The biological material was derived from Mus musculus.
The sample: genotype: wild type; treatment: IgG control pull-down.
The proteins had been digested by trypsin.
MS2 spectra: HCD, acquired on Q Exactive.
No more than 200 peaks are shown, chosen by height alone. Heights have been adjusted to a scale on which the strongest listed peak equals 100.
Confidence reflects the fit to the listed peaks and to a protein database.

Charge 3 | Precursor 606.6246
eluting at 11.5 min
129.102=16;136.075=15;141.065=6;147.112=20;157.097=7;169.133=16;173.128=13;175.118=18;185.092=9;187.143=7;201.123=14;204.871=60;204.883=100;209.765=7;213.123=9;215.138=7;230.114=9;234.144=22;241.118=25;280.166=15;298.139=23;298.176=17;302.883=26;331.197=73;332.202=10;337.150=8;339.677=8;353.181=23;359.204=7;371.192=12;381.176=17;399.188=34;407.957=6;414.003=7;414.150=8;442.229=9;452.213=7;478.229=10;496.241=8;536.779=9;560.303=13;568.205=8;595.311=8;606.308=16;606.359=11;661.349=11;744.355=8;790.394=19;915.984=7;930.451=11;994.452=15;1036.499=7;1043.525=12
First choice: [+26.0157]-VDGTPVTQGM[+15.9949]ETTQPSK (confidence 0.85)
Mods: an acetaldehyde adduct on the N-terminus and oxidation on M10
Error: +0.4 ppm
Share of listed intensity explained: 47%
Bonds covered: 12 of 16
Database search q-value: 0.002
Observed mass: 1816.852 Da
Stretches of unproven order: V1-D2, T7-Q8, G9-M10, T13-Q14
Annotated peaks: y1 147.112, y2 234.144, y3 331.197, y5 560.303, y6 661.349, y7 790.394, y9 994.452, b2 241.118, b3 298.139, b4 399.188, b5 496.241, b6 595.311, y1-H2O 129.102, y3-H2O++ 157.097, y4-NH3 442.229, y9-CH4SO 930.451, b4-H2O 381.176, b5-H2O 478.229, a2 213.123, a4 371.192, int TPV-H2O 280.166, int TPV 298.176, y3 13C 332.202